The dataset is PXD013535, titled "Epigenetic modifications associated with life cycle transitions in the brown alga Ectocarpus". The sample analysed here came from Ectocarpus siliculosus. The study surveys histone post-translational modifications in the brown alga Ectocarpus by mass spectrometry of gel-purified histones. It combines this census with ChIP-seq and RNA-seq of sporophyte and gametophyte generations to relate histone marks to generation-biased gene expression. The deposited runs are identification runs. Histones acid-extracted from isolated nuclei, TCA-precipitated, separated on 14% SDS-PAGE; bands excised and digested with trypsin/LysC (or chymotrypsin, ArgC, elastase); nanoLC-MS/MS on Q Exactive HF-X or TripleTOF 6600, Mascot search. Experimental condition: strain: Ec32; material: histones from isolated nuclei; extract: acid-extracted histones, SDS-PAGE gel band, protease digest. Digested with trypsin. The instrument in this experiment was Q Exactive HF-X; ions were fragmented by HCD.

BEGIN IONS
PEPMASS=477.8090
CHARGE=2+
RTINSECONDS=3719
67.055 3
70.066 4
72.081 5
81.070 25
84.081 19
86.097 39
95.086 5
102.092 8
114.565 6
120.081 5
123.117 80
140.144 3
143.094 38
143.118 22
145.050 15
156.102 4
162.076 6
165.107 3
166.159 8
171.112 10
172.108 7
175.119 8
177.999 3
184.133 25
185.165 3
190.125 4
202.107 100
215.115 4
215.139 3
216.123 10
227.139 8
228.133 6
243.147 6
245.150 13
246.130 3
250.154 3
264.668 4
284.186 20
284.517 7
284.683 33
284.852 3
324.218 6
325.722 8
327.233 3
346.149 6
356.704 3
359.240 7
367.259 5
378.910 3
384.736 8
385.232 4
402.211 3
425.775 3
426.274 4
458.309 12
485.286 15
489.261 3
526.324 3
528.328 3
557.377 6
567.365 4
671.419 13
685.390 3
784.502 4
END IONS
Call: GIINVVAIR
Reliability: 99%
Modified residues: none
Monoisotopic mass: 953.6022 Da
Precursor error: +1.3 ppm
Bond coverage: 6 of 8
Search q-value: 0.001
From protein: Chaperonin GroEL, chloroplastic (groEL, D1J773)
Taxon: Ectocarpus siliculosus
Order not fixed by the main ion series: G1-I2, A7-I8
Peaks accounted for:
mz,ion
175.12,y1
359.24,y3
458.31,y4
557.38,y5
671.42,y6
784.50,y7
171.11,b2
143.12,a2
72.08,V immonium
86.10,L/I immonium